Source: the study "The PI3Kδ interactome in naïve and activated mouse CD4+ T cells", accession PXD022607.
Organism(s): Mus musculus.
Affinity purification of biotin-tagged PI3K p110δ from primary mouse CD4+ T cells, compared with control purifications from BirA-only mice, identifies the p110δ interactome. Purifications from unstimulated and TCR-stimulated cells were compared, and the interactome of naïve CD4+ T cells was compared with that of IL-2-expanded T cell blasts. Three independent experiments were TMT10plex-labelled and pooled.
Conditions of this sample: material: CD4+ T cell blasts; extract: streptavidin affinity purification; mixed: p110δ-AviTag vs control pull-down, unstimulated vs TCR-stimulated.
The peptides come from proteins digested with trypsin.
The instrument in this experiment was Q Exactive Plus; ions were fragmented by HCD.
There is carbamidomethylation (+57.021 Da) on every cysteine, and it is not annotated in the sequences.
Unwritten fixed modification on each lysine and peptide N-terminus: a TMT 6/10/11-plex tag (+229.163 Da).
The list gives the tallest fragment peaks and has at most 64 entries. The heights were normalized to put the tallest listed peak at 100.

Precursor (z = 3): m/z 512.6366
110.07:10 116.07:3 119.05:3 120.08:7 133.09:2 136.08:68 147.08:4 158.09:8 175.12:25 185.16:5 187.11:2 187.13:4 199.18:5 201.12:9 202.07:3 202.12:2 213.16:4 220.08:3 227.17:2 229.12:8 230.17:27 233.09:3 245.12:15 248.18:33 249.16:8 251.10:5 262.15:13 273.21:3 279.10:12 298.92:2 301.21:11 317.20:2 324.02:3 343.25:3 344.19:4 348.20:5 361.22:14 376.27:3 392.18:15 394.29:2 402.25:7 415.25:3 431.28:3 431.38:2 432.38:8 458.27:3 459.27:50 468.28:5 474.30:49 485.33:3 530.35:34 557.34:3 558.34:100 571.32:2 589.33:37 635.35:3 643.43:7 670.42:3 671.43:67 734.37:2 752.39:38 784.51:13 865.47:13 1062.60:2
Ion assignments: 175.12 [y1]; 262.15 [y2]; 361.22 [y3]; 474.30 [y4]; 589.33 [y5]; 752.39 [y6]; 865.47 [y7]; 301.21 [b1]; 402.25 [b2]; 459.27 [b3]; 558.34 [b4]; 671.43 [b5]; 784.51 [b6]; 1062.60 [b8]; 158.09 [y1-NH3]; 245.12 [y2-NH3]; 344.19 [y3-NH3]; 571.32 [y5-H2O]; 273.21 [a1]; 431.28 [a3]; 530.35 [a4]; 643.43 [a5]; 185.16 [int VL-CO]; 187.11 [int VS]; 199.18 [int LL-CO]; 201.12 [int DL-CO]; 213.16 [int VL]; 227.17 [int LL]; 229.12 [int DL]; 251.10 [int YD-CO]; 279.10 [int YD]; 392.18 [int LYD]; 136.08 [imm Y]; 230.17 [intact tag]
Sequence: ATGVLLYDLVSR (0.99)
Modifications: only the fixed ones | Molecular formula: C67[13C]4H119N16[15N]O20 | Calculated mass: 1534.8922 Da | Precursor error: -2.7 ppm | Bond coverage: 11 of 11 | Protein: Glutamine--tRNA ligase (Qars1, Q8BML9) | Protein positions: 51-62 | Precursor neutral mass: 1534.888 Da | Residues whose order the peaks leave open: none